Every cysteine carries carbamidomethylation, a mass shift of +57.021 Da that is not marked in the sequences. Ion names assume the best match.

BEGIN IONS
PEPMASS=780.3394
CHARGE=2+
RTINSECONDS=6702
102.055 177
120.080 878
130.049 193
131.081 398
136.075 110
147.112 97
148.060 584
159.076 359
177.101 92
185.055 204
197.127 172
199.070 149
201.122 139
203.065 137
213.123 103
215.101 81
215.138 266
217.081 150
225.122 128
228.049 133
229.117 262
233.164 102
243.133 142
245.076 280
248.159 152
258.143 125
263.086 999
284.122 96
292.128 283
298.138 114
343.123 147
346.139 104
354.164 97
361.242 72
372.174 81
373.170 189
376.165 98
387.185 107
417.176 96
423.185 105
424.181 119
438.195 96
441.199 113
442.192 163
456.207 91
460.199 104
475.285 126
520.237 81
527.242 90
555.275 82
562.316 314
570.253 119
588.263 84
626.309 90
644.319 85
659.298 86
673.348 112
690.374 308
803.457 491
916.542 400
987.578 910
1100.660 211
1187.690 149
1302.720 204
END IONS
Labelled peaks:
mz,ion
148.060,y1 +E
263.086,y2 +D
376.165,y3 +L
243.133,b2 +EL
372.174,b3 +E
130.049,y1-H2O
245.076,y2-H2O
225.122,b2-H2O
354.164,b3-H2O
441.199,b4-H2O
588.263,b5-H2O
659.298,b6-H2O
102.055,a1
215.138,a2
292.128,internal-SGF
120.080,imm. F
Leading candidate: ELESFASESGFLDE
Confidence: 90%
Modifications: none
Molecular formula: C68H98N14O28
Theoretical neutral mass: 1558.6675 Da
Matched intensity: 35%
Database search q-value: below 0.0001
Precursor neutral mass: 1558.664 Da
Residues whose order the peaks leave open: E1-L2, S4-F11
Likely also present: SAVDSIALLQSNLTK, 2+, precursor 780.43. Ions: y1 147.112, b2 159.076, y2 248.159, b3 258.143, y3 361.242, b4 373.170, b5 460.199, y4 475.285, y5 562.316, b7 644.319, y6 690.374, y7 803.457, y8 916.542, y9 987.578, y10 1100.660, y11 1187.690, y12 1302.720

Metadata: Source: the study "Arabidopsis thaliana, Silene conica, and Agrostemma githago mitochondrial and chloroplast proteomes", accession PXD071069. For digestion, trypsin was used. Acquisition details: instrument Q Exactive HF, fragmentation HCD.